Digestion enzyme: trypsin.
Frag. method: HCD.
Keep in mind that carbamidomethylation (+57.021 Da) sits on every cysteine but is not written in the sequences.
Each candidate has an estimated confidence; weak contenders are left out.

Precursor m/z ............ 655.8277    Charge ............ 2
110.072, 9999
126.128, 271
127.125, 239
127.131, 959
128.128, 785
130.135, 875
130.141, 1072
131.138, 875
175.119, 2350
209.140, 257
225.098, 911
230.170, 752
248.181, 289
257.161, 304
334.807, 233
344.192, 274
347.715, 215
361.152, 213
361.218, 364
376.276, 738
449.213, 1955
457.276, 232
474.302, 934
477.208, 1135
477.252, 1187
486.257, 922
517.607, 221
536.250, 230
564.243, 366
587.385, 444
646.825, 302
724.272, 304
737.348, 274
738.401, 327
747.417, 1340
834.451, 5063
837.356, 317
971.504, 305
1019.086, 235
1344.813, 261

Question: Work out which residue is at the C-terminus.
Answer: That is arginine (R).

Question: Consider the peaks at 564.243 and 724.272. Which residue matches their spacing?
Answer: Between the peaks lies a gap of 160.029, matching cysteine (C) with carbamidomethylation, for which the residue mass is 160.031.

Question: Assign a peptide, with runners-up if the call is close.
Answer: (-17.03)-QEVHSCLLSVR
Certainty: near certain, 99%

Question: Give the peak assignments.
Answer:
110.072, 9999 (immonium H)
126.128, 271 (unassigned)
127.125, 239 (unassigned)
127.131, 959 (unassigned)
128.128, 785 (unassigned)
130.135, 875 (unassigned)
130.141, 1072 (unassigned)
131.138, 875 (unassigned)
175.119, 2350 (y1)
209.140, 257 (unassigned)
225.098, 911 (int HS)
230.170, 752 (unassigned)
248.181, 289 (unassigned)
257.161, 304 (y2-NH3)
334.807, 233 (unassigned)
344.192, 274 (y3-NH3)
347.715, 215 (unassigned)
361.152, 213 (int SCL)
361.218, 364 (y3)
376.276, 738 (unassigned)
449.213, 1955 (a4)
457.276, 232 (y4-NH3)
474.302, 934 (y4)
477.208, 1135 (b4)
477.252, 1187 (y8-H2O++)
486.257, 922 (y8++)
517.607, 221 (unassigned)
536.250, 230 (unassigned)
564.243, 366 (b5)
587.385, 444 (y5)
646.825, 302 (precursor-H2O++)
724.272, 304 (b6)
737.348, 274 (unassigned)
738.401, 327 (unassigned)
747.417, 1340 (y6)
834.451, 5063 (y7)
837.356, 317 (b7)
971.504, 305 (y8)
1019.086, 235 (unassigned)
1344.813, 261 (unassigned)

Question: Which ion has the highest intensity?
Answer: The annotation at m/z 110.072 is immonium H, which stands for the immonium ion of histidine.

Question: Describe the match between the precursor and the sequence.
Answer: The theoretical value, m/z 655.8297, yields a relative error of -3.1 ppm.